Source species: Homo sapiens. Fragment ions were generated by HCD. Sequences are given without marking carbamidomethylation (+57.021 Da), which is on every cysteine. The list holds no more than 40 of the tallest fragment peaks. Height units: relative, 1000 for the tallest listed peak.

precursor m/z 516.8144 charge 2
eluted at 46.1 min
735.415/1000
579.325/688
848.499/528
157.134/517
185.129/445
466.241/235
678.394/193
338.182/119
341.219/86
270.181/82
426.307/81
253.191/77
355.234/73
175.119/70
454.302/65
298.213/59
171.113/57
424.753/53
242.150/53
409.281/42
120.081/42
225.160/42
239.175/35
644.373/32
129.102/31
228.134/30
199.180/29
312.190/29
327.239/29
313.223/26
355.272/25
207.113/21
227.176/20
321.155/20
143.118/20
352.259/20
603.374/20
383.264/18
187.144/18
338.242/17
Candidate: ALLGVLQYR
Est. probability: 99%
Mods: none; Molecular formula: C48H81N13O12; Share of listed intensity explained: 90%; Cleavages seen: 7 of 8; Taxon: Homo sapiens; Measured neutral mass: 1031.614 Da; Order not fixed by the main ion series: A1-L2
Fragment assignments: 143.118 [int(LG-CO)], 157.134 [a2], 171.113 [int(LG)], 175.119 [y1], 185.129 [b2], 199.180 [int(LL-CO)], 227.176 [int(LL)], 242.150 [int(LQ)], 270.181 [int(LGV)], 298.213 [b3], 321.155 [y2-NH3], 327.239 [a4], 338.182 [y2], 341.219 [int(VLQ)], 355.234 [b4], 383.264 [int(LLGV)], 424.753 [y7(2+)], 426.307 [a5], 454.302 [b5], 466.241 [y3], 579.325 [y4], 678.394 [y5], 735.415 [y6], 848.499 [y7]